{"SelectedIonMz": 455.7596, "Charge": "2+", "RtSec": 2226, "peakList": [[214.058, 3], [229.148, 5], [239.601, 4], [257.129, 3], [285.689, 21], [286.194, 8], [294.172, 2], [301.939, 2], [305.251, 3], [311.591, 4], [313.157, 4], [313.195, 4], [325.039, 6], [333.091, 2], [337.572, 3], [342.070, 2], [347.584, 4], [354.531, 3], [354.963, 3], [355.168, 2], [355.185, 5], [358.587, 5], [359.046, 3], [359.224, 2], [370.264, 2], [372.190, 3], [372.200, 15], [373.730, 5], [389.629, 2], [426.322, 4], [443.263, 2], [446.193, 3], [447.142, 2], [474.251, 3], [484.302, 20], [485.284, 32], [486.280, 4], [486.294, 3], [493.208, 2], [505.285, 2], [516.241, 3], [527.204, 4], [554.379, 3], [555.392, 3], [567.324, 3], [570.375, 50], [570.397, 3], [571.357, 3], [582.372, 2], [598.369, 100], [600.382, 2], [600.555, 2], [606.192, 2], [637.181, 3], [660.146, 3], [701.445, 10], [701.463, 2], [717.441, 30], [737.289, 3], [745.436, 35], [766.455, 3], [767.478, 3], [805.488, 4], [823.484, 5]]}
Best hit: SGARIIFF (confidence 98%)
Elemental formula: C44H67N11O10
Mass error: -2.8 ppm
Matched intensity: 56%
Bonds covered: 6 of 7
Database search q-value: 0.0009
From protein: Androgen-induced gene 1 protein (Aig1, Q9D8B1)
Species: Mus musculus
Observed mass: 909.505 Da
Assignments: 313.157 [y2]; 372.200 [b4]; 485.284 [b5]; 570.375 [a6]; 598.369 [b6]; 717.441 [a7]; 745.436 [b7]; 766.455 [y6]; 823.484 [y7]

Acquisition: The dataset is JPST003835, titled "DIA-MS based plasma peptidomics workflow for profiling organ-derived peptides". The material is from Mus musculus. The sample: material: plasma; extract: endogenous peptide extract. Prep note: protease digestion skipped. MS/MS acquired on timsTOF HT.